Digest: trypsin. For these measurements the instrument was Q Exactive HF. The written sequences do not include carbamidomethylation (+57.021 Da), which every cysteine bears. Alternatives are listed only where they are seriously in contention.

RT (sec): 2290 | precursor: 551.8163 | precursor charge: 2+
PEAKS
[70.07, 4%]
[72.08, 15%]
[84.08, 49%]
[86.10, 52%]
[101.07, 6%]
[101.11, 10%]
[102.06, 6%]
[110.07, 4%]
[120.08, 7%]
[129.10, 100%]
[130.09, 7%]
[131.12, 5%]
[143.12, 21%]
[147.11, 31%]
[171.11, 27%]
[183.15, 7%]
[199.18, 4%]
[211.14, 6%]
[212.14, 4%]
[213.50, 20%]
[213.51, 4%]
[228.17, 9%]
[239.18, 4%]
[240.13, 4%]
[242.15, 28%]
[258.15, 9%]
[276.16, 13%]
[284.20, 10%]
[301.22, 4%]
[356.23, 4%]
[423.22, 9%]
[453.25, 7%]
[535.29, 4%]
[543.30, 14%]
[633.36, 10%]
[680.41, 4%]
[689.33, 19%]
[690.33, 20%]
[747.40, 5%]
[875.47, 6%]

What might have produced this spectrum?
KVQNPLFEK (0.99)

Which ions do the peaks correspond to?
imm(P) 70.07
imm(V) 72.08
imm(K-17) 84.08
imm(L/I) 86.10
imm(Q) 101.07
a1 101.11
imm(E) 102.06
imm(F) 120.08
y1-18 129.10
y1-17 130.09
y1 147.11
b2-17 211.14
b2 228.17
y2-18 258.15
y2 276.16
b3 356.23
y3 423.22
b4-17 453.25
p-17^2 543.30
y5 633.36
b6 680.41
y6 747.40
y7 875.47

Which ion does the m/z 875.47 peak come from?
The ion y7 accounts for m/z 875.47: the last 7 residues (QNPLFEK), charge 1+.

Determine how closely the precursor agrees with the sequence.
By calculation the m/z is 551.8164, which means an error of -0.2 ppm.

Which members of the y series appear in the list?
y1, y2, y3, y5, y6 and y7.

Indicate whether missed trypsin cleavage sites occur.
1, located after K1.